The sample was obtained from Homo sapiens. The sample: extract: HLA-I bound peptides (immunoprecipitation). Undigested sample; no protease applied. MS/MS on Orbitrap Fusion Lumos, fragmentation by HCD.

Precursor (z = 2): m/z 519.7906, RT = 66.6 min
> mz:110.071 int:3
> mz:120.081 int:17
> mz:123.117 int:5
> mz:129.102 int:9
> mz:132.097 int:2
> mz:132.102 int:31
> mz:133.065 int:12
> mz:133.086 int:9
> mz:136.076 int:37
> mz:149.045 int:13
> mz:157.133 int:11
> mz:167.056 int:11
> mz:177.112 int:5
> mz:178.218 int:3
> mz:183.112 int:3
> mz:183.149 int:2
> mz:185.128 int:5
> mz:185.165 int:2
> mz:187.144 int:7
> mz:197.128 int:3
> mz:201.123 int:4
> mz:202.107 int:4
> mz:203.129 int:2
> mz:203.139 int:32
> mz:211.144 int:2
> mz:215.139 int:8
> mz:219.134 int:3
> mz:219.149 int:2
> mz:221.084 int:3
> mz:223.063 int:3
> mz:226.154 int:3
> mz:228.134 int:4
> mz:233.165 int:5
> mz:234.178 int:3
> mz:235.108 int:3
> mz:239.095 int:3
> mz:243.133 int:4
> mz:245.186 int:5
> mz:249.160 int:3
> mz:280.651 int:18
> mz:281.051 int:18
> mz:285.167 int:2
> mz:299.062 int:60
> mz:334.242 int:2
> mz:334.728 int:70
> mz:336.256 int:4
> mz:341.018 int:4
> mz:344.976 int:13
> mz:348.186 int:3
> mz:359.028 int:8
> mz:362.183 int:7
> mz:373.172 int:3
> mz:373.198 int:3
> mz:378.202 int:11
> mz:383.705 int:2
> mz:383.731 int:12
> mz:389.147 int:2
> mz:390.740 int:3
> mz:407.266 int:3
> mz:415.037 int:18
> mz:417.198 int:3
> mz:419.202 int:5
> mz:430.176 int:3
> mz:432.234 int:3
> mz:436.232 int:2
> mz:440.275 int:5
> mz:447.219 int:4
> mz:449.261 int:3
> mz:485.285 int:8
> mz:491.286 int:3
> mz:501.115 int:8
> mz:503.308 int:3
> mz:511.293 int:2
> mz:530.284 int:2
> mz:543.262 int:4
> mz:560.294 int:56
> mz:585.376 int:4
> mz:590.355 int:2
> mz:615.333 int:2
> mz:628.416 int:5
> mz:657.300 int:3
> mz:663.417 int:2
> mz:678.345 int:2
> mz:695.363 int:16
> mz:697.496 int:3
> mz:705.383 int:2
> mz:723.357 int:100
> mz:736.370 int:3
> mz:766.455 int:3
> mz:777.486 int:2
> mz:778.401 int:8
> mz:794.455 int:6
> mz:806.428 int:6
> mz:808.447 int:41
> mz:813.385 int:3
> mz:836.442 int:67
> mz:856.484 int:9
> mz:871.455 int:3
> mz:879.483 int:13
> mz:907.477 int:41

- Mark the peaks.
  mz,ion
723.36,b5
836.44,b6
560.29,b4
808.45,a6
907.48,b7
136.08,imm. Y
203.14,y2
132.10,y1
280.65,b4++
120.08,imm. F
695.36,a5
879.48,a7
362.18,b5++
185.13,y2-H2O
543.26,b4-NH3
432.23,b3
285.17,b2

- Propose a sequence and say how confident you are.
  RQFQYIAI 98%